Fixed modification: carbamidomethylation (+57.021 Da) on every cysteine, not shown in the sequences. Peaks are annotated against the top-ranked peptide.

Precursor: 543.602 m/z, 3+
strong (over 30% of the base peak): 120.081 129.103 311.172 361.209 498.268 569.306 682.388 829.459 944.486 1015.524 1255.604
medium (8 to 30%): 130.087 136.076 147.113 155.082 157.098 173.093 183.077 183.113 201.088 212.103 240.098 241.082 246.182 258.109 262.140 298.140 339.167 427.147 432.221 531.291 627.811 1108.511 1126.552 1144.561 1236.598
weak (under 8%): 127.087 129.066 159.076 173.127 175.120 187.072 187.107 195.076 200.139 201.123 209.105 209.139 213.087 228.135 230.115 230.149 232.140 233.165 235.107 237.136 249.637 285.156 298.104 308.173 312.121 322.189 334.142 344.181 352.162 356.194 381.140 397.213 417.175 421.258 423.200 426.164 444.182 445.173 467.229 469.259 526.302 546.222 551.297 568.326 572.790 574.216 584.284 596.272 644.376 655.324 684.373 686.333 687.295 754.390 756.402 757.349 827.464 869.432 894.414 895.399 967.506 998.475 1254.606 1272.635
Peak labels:
| m/z | ion |
|---|---|
| 120.081 | imm. F |
| 129.066 | int AG |
| 129.103 | y1-18 |
| 130.087 | y1-17 |
| 147.113 | y1 |
| 157.098 | int GV |
| 159.076 | int AD-28 |
| 173.093 | a2 |
| 183.077 | b2-18 |
| 187.072 | int AD |
| 200.139 | int VQ-28 |
| 201.088 | b2 |
| 209.105 | int AH |
| 209.139 | int HV-28 |
| 228.135 | int VQ |
| 230.115 | a3 |
| 237.136 | int HV |
| 240.098 | b3-18 |
| 249.637 | y4^2 |
| 258.109 | b3 |
| 262.140 | y2 |
| 285.156 | y5^2 |
| 308.173 | int AHV |
| 322.189 | int LAH |
| 334.142 | int ADF |
| 339.167 | b4-18 |
| 344.181 | y3-17 |
| 352.162 | int HVD |
| 356.194 | int AGVQ |
| 361.209 | y3 |
| 421.258 | int LAHV |
| 423.200 | int AHVD |
| 467.229 | b5-18 |
| 469.259 | int FLAH |
| 498.268 | y4 |
| 551.297 | y5-18 |
| 569.306 | y5 |
| 572.790 | y10^2 |
| 596.272 | b6-18 |
| 627.811 | y11-18^2 |
| 682.388 | y6 |
| 829.459 | y7 |
| 944.486 | y8 |
| 1015.524 | y9 |
| 1126.552 | y10-18 |
| 1144.561 | y10 |
| 1254.606 | y11-18 |
| 1255.604 | y11-17 |
| 1272.635 | y11 |
Ranked matches:
1) EAGVQEADFLAHVDK (0.99)
Modifications: none | Molecular formula: C71H109N19O25 | Explained intensity: 69% | Cleavages seen: 13 of 14 | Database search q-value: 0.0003 | Residues whose order the peaks leave open: E1-A2

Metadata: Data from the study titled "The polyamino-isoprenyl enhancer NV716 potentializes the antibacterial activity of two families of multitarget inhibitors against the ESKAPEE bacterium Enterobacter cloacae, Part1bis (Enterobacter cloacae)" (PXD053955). Sample source (organism): Enterobacter cloacae. Experimental condition: strain: ATCC 23355; material: cell lysate; extract: streptavidin enrichment of click-labelled proteins. Digestion was done with trypsin. The mass spectrometer used for acquisition was Q Exactive Plus. The software merged each recognised isotope cluster into one peak at charge 1.